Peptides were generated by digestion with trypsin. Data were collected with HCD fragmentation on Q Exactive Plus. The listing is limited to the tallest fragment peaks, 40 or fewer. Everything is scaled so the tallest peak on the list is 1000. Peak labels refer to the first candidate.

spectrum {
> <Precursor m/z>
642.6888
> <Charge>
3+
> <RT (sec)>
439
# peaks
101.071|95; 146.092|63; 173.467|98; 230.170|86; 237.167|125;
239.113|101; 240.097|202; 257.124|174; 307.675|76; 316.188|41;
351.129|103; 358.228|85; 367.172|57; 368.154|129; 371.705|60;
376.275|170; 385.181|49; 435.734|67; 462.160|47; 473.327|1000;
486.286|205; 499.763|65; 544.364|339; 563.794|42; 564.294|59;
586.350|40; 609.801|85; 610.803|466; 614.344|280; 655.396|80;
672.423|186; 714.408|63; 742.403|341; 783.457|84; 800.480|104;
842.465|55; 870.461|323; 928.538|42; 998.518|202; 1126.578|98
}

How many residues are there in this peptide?
12 residues long.

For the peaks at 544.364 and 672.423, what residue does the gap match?
Gap: 128.059 | Match: glutamine (Q) | Residue mass: 128.059

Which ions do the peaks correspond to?
376.275 [y1 +K(tmt)], 473.327 [y2 +P], 237.167 [y2^2], 544.364 [y3 +A], 672.423 [y4 +Q], 800.480 [y5 +Q], 928.538 [y6 +Q], 358.228 [b1 +(tmt)-Q], 486.286 [b2 +Q], 614.344 [b3 +Q], 742.403 [b4 +Q], 870.461 [b5 +Q], 998.518 [b6 +Q], 1126.578 [b7 +Q], 655.396 [y4-17], 783.457 [y5-17], 586.350 [a3], 714.408 [a4], 842.465 [a5], 257.124 [internal QQ], 385.181 [internal QQQ], 101.071 [Imm-Q], 230.170 [whole tag]

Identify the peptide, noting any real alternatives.
(tmt)-QQQQQQQQQAPK(tmt) - confident